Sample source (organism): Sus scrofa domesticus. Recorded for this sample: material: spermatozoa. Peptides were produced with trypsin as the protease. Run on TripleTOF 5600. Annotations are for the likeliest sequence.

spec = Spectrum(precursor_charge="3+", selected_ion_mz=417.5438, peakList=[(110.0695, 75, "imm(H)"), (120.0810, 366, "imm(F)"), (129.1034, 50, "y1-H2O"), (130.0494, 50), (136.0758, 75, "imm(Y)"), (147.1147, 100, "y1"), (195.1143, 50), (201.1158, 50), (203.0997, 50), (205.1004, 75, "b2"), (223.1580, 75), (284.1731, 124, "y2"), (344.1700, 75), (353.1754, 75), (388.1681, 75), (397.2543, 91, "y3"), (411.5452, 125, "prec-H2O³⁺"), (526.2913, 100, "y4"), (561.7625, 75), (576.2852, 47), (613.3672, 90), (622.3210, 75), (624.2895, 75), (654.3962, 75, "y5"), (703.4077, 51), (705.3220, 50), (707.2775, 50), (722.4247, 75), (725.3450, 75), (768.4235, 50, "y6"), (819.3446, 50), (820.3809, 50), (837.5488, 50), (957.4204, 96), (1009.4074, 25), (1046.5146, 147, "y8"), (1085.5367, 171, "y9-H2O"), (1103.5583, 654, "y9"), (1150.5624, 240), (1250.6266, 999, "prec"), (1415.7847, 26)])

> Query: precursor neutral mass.
Using (m/z − 1.00728) × 3, the mass is 1249.610 Da.

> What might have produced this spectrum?
FGDYNKELHK (prob. 0.99)

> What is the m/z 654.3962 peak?
At m/z 654.3962 the ion is y5, which denotes the last 5 residues (KELHK), charge 1+.

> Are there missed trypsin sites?
1 altogether: after K6.